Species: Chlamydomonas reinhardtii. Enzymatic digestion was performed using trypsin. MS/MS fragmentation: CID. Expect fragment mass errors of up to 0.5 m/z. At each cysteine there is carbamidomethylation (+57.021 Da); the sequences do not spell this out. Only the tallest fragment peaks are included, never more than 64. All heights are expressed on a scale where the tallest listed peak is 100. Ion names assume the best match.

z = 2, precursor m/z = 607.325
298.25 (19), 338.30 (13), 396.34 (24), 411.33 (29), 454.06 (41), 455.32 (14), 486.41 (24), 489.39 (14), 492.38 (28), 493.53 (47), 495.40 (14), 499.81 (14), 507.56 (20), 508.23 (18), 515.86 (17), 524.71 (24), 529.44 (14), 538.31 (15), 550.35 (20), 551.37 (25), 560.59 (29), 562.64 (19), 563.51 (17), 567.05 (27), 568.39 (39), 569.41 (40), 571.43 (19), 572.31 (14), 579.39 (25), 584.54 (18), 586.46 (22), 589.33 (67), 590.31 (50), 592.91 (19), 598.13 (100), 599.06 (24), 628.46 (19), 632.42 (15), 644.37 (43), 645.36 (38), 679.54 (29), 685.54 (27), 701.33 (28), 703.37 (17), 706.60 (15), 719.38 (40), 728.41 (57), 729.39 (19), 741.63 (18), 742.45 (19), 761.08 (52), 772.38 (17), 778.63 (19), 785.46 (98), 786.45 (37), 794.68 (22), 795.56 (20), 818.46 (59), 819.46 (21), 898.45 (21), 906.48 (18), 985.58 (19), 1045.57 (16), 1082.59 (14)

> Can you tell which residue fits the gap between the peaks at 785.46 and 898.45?
Gap: 112.99 | Match: leucine or isoleucine (L/I) | Residue mass: 113.08

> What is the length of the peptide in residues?
Residue count: 11.

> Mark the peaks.
- b3-H2O, 298.25
- b4-H2O, 411.33
- b5, 486.41
- y9++, 493.53
- prec-H2O++, 598.13
- y6, 728.41
- y6 isotope, 729.39
- y7, 785.46
- y7 isotope, 786.45
- y8, 898.45
- y9, 985.58

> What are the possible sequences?
DLSLGPDVELR 98%

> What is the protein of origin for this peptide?
SOUL heme-binding protein (CHLRE_06g299700v5, A0A2K3DQW1), residues 38 to 48.

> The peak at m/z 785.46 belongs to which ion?
m/z 785.46 is assigned as y7, that is, the last 7 residues (GPDVELR), charge 1+.

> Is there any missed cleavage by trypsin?
The peptide contains none.